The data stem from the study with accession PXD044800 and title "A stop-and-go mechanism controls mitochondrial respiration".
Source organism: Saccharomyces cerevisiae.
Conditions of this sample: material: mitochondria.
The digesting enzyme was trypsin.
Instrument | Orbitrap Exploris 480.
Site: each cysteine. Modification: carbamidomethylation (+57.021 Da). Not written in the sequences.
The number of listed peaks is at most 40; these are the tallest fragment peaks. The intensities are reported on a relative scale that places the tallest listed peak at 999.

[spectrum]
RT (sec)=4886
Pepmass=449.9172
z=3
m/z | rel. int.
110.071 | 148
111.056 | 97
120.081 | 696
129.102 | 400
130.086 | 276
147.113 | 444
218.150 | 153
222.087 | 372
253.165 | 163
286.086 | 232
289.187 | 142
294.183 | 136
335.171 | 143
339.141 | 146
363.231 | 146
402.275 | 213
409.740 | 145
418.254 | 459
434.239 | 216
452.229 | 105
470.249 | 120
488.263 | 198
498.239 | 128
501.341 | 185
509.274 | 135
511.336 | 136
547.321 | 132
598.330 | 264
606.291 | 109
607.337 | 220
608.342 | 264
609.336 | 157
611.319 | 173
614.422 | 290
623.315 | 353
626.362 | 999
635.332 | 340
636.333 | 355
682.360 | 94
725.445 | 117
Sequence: IRLQDVNSQFK
Est. probability: 99%
Modified residues: none; Elemental formula: C59H98N18O18; Bonds covered: 6 of 10; Protein: Mitochondrial 2-oxodicarboxylate carrier 1 (ODC1, Q03028); Order not fixed by the main ion series: I1-Q4, S8-Q9
Marked peaks: {"120.081": "imm F", "129.102": "y(1)-H2O", "130.086": "y(1)-NH3", "147.113": "y(1)", "253.165": "b(2)-NH3", "294.183": "y(2)", "509.274": "y(4)", "511.336": "b(4)", "606.291": "y(5)-NH3", "609.336": "b(5)-NH3", "623.315": "y(5)", "626.362": "b(5)"}